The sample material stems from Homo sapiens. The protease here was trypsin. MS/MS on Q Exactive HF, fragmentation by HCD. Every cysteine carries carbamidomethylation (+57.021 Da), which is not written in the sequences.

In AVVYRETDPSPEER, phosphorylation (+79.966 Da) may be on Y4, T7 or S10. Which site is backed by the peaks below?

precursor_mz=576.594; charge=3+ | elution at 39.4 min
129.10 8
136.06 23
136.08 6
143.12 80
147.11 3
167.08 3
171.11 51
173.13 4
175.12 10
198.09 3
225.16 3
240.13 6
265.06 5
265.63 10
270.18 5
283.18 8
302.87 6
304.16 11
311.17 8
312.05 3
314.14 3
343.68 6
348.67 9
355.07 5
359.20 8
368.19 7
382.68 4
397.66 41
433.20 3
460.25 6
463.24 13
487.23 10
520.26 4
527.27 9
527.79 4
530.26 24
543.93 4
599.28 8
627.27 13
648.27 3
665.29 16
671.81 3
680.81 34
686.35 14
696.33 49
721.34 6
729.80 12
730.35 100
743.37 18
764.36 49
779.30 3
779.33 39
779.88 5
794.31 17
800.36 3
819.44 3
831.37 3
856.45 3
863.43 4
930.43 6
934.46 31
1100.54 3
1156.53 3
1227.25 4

S10 is the modified position, so the peptide reads AVVYRETDPS[Phospho]PEER. A fit to y6²⁺ at 397.66, y6 at 794.31 and b8 at 934.46 is obtained with S10 and not with T7. A fit to y6²⁺ at 397.66, y6 at 794.31 and b8 at 934.46 is obtained with S10 and not with Y4.

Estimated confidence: high
Ions assigned: {"immonium Y": 136.08, "a2": 143.12, "b2": 171.11, "y1": 175.12, "internal-PS[Phospho]": 265.06, "y4²⁺": 265.63, "b3": 270.18, "y2": 304.16, "y6-H3PO4²⁺": 348.67, "y6²⁺": 397.66, "y3": 433.20, "y4": 530.26, "precursor-H3PO4³⁺": 543.93, "y5-H3PO4": 599.28, "y10²⁺": 648.27, "y11-H3PO4²⁺": 680.81, "y6-H3PO4": 696.33, "y11²⁺": 729.80, "y12-H3PO4²⁺": 730.35, "y12²⁺": 779.33, "y13-H3PO4²⁺": 779.88, "y6": 794.31, "b7": 819.44, "b8": 934.46, "b10-H3PO4": 1100.54}